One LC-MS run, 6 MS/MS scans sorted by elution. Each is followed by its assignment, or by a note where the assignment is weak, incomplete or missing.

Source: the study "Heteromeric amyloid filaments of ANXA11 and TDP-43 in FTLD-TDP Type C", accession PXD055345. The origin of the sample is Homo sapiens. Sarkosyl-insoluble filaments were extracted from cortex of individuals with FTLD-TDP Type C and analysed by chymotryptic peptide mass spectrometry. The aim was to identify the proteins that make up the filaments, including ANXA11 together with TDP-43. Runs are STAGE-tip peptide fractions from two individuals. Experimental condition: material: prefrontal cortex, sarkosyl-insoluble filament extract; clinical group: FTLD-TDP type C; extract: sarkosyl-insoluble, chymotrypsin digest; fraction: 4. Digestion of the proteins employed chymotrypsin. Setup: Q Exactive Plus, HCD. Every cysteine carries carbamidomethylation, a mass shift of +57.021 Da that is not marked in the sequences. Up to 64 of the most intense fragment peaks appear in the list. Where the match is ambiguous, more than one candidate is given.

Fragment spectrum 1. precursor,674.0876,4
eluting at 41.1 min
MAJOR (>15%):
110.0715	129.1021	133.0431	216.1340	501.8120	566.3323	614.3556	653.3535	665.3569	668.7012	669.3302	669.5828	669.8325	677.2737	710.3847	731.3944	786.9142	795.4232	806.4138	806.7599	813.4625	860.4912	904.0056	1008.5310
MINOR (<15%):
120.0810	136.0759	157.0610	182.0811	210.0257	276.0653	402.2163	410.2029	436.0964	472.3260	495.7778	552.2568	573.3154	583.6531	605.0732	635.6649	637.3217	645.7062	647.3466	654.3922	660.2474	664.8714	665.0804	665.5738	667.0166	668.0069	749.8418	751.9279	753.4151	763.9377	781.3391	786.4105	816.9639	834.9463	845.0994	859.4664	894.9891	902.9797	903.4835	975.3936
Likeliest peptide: CDCKLPNSKQSQDEPLRSRKVF as its M+1 isotope (good, 90%)
Monoisotopic mass: 2691.3221 Da
Explained intensity: 48%
From protein: TAR DNA-binding protein 43 (TARDBP, Q13148)
Stretches of unproven order: C1-D2, P6-N7, S11-D13, P15-F22
Assigned peaks: {"p-NH3^4+": 669.5828, "p-NH3^4+ 13C": 669.8325, "y9^2+": 566.3323, "y13^2+": 795.4232, "y12^2+": 731.3944, "y8^2+": 501.8120, "y13-NH3^2+": 786.9142, "p-H2O^4+": 669.3302, "y18^3+": 710.3847, "b5": 677.2737, "a1": 133.0431, "y20^3+": 806.4138, "y17^2+": 1008.5310, "y15^2+ 13C": 903.4835, "y14^2+": 859.4664, "b3": 436.0964, "y20^4+": 605.0732, "b2": 276.0653, "int(CKL)": 402.2163, "b13^2+": 781.3391, "y15^2+": 902.9797, "b9^2+": 552.2568, "b5-NH3": 660.2474, "y13-H2O^2+": 786.4105, "imm F": 120.0810, "y14^3+": 573.3154, "b8": 975.3936}

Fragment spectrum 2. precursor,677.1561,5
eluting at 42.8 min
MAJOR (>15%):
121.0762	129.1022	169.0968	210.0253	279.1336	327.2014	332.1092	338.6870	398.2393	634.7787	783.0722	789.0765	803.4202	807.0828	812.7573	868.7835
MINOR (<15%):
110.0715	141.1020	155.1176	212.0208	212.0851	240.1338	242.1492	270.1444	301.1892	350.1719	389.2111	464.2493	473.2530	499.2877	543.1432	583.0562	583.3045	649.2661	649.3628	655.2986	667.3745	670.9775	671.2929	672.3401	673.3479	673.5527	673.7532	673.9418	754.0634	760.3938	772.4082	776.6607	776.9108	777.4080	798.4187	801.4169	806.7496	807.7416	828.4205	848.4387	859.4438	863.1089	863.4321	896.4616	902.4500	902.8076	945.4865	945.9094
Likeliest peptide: KQEQKGQPRTVSPSTIRDGPSSAPATPTKAPY as its M+1 isotope (tentative, 40%); alternatively KQEQ(deam)KGQPRTVSPSTIRDGPSSAPATPTKAPY (speculative, 10%); alternatively KQEQKGQ(deam)PRTVSPSTIRDGPSSAPATPTKAPY (speculative, 5%)
Assigned peaks, assuming the first: {"b23^3+": 812.7573, "y2": 279.1336, "b25^3+": 868.7835, "b22^3+": 789.0765, "y6^2+": 338.6870, "int(PTKA)": 398.2393, "int(PTK)": 327.2014, "y9-H2O^2+": 464.2493, "y7": 777.4080, "int(PAT)": 270.1444, "y3": 350.1719, "p-NH3^5+": 673.5527, "p-H2O^5+": 673.3479, "y9^2+": 473.2530, "p-NH3^5+ 13C": 673.7532, "y7-NH3": 760.3938, "b2-NH3": 240.1338, "y9": 945.4865, "y7^2+": 389.2111, "y8": 848.4387}

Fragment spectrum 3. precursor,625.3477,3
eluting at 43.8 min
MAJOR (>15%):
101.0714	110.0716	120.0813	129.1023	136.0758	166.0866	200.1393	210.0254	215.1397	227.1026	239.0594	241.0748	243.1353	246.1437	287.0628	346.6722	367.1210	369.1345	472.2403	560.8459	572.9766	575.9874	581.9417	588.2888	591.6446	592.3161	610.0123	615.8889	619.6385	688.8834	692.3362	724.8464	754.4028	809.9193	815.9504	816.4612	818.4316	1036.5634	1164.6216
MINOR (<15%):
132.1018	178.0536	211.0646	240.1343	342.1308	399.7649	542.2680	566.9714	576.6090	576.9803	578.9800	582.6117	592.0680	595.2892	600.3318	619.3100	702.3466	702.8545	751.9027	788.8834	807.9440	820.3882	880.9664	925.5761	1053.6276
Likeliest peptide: LEKSRVIVQQPGERSF as its M+1 isotope (good, 90%)
Monoisotopic mass: 1872.0217 Da
Explained intensity: 22%
From protein: Unconventional myosin-Id (MYO1D, O94832)
Stretches of unproven order: L1-E2, S4-V8, G12-S15
Assigned peaks: {"y6": 692.3362, "imm F": 120.0813, "y6^2+": 346.6722, "y14^2+": 815.9504, "a2": 215.1397, "imm Q": 101.0714, "b2": 243.1353, "y1": 166.0866, "y13^2+": 751.9027, "y7": 820.3882, "b8": 925.5761, "b9": 1053.6276, "y5": 595.2892}

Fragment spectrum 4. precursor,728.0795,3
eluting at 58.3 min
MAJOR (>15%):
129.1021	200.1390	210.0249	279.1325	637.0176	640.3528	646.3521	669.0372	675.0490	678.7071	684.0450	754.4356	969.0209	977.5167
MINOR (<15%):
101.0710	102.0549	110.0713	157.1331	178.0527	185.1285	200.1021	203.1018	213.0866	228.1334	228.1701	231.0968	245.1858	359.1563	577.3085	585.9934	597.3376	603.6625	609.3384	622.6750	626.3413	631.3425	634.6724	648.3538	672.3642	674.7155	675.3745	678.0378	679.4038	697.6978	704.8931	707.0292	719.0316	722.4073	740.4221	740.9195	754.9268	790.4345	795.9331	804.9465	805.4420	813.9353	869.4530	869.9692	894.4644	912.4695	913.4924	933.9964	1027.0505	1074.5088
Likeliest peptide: KVQTVSPREPASKVTEQALL as its M+1 isotope (good, 90%)
Monoisotopic mass: 2180.2165 Da
Explained intensity: 24%
From protein: Pleckstrin homology domain-containing family A member 1 (PLEKHA1, Q9HB21)
Stretches of unproven order: T4-P7, R8-A11, S12-K13, E16-A18
Assigned peaks: {"y18^2+": 977.5167, "b18^2+": 969.0209, "b14^2+": 754.4356, "b7-H2O": 722.4073, "y2": 245.1858, "b13^2+": 704.8931, "b15-H2O^2+": 795.9331, "imm Q": 101.0710, "b2": 228.1701, "y19^2+": 1027.0505, "b15^2+ 13C": 805.4420, "imm E": 102.0549, "y17^2+": 913.4924, "b15^2+": 804.9465, "b11^2+": 597.3376, "b6-NH3": 626.3413, "b7": 740.4221}

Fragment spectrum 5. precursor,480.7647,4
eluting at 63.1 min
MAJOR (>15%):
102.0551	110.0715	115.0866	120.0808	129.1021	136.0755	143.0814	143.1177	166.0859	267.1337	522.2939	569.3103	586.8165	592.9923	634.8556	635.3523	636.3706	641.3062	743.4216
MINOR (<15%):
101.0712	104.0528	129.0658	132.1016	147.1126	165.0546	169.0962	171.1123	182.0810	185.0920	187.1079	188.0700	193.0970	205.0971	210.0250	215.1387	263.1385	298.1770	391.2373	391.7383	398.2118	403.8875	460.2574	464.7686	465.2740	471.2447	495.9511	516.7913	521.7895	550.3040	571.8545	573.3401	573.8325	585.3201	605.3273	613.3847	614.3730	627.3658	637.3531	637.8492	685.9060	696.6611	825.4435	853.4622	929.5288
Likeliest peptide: AAAGYDVEKNNSRIKLGL as its M+1 isotope (fair, 80%); alternatively AAAGYDVEKNNSRIKLGI as its M+1 isotope (speculative, 10%)
Assigned peaks, assuming the first: {"a2": 115.0866, "imm Y": 136.0755, "b2": 143.0814, "y15^3+": 569.3103, "y16^3+": 592.9923, "y13^2+": 743.4216, "imm E": 102.0551, "y11^2+": 636.3706, "y1": 132.1016, "y12^2+": 685.9060, "y14^3+": 550.3040, "y2-H2O": 171.1123, "y10^2+": 571.8545, "y15^2+": 853.4622, "y11-H2O^2+": 627.3658, "y13^3+": 495.9511}

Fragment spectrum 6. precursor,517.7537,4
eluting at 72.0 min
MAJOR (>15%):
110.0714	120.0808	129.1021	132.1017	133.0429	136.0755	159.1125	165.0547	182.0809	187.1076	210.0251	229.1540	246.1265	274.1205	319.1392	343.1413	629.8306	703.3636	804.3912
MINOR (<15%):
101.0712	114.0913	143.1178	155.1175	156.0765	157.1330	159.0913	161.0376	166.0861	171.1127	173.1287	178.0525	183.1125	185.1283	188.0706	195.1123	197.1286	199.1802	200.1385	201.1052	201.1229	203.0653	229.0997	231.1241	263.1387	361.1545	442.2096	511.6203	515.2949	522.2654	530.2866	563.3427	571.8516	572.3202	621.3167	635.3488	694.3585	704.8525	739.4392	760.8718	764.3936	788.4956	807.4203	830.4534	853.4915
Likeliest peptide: CLSVSDFDNAKGLNVKHY as its M+1 isotope (firm, 99%)
Monoisotopic mass: 2065.9891 Da
Explained intensity: 64%
From protein: Proto-oncogene tyrosine-protein kinase Src (SRC, P12931)
Stretches of unproven order: C1-L2, A10-K11, G12-K16
Assigned peaks: {"a2": 246.1265, "int(SV-CO)": 159.1125, "imm F": 120.0808, "y2": 319.1392, "y14^2+": 804.3912, "imm Y": 136.0755, "y1": 182.0809, "imm H": 110.0714, "int(SV)": 187.1076, "a1": 133.0429, "b2": 274.1205, "y11^2+": 629.8306, "b3-H2O": 343.1413, "y12^2+": 703.3636, "int(AK)": 200.1385, "y7": 830.4534, "b3": 361.1545, "int(GL-CO)": 143.1178, "int(LS-H2O)": 183.1125, "y10^2+": 572.3202, "int(LS)": 201.1229, "y9^2+": 515.2949, "int(GL)": 171.1127, "b4-H2O": 442.2096, "y13^2+": 760.8718, "y12-H2O^2+": 694.3585, "int(LS-CO)": 173.1287, "y11-NH3^2+": 621.3167, "int(SD)": 203.0653}